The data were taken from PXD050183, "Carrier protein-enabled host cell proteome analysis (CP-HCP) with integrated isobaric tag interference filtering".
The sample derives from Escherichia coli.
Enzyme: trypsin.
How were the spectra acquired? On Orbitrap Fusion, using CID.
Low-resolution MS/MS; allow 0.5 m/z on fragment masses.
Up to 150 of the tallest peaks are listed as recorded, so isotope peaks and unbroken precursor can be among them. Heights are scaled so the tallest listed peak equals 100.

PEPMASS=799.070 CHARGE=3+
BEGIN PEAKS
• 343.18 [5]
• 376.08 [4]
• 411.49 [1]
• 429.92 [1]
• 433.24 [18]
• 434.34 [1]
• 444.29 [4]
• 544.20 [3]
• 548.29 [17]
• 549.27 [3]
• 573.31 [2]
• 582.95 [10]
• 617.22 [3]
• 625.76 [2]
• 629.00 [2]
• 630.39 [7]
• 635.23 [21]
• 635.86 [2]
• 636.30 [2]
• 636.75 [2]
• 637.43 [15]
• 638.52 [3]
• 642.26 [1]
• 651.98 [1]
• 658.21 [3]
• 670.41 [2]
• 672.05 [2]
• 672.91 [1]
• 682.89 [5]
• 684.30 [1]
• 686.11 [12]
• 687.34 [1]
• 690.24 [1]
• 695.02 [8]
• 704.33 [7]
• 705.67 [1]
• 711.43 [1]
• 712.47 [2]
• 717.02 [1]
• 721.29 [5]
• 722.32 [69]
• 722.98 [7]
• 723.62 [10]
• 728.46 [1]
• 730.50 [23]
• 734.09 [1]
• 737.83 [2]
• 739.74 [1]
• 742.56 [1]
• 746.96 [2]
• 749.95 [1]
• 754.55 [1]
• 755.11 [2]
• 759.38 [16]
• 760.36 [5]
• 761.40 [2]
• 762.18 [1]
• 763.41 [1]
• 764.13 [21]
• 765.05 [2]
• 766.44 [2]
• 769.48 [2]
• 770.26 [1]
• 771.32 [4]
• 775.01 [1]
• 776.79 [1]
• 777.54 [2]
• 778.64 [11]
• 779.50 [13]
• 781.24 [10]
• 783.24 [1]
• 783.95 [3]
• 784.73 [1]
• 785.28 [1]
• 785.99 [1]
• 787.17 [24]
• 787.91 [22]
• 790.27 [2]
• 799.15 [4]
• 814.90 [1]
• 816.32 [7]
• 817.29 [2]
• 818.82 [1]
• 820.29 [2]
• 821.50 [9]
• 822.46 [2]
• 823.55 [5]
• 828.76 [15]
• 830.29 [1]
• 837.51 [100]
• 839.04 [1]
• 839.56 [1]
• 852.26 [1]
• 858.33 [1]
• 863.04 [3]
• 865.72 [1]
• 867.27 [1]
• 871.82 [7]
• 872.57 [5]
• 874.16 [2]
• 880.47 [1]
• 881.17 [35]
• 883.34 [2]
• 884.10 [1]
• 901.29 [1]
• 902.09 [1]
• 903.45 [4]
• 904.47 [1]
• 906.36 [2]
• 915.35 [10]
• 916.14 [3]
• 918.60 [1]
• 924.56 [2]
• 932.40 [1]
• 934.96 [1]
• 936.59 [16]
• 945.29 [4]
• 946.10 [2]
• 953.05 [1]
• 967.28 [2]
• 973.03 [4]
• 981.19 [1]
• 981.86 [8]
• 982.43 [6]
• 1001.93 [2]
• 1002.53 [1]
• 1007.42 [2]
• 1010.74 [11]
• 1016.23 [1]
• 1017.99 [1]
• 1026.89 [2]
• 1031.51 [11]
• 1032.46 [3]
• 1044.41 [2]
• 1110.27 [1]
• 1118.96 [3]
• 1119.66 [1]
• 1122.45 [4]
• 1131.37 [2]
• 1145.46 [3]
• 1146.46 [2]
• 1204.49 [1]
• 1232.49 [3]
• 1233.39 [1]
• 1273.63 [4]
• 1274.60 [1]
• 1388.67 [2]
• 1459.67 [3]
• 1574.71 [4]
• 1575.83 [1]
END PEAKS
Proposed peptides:
- (tmt)-ITWEGSQNQDADVSSDGK(tmt) (confidence 99%)
Elemental formula: C95[13C]8H161N25[15N]2O38
Calculated mass: 2394.1705 Da
Share of listed intensity explained: 62%
Organism: Escherichia coli
Neutral mass: 2394.188 Da
Stretches of unproven order: none
Identified fragments:
343.18  b_1
433.24  y_2
434.34  y_2 13C
444.29  b_2
548.29  y_3
549.27  y_3 13C
630.39  b_3
635.23  y_4
637.43  b_9^2
682.89  y_11^2
704.33  y_5-H2O
721.29  b_11-H2O^2
722.32  y_5
730.50  b_11^2
746.96  y_12^2
759.38  b_4
760.36  b_4 13C
781.24  y_13-H2O^2
787.91  b_12^2
790.27  y_13^2
816.32  b_5
817.29  b_5 13C
821.50  y_6
822.46  y_6 13C
837.51  b_13^2
881.17  b_14^2
903.45  b_6
904.47  b_6 13C
915.35  b_15-H2O^2
936.59  y_7
973.03  b_16-H2O^2
981.86  b_16^2
1007.42  y_8
1010.74  b_17^2
1026.89  y_17^2
1031.51  b_7
1032.46  b_7 13C
1122.45  y_9
1145.46  b_8
1146.46  b_8 13C
1273.63  b_9
1274.60  b_9 13C
1459.67  b_11
1574.71  b_12
1575.83  b_12 13C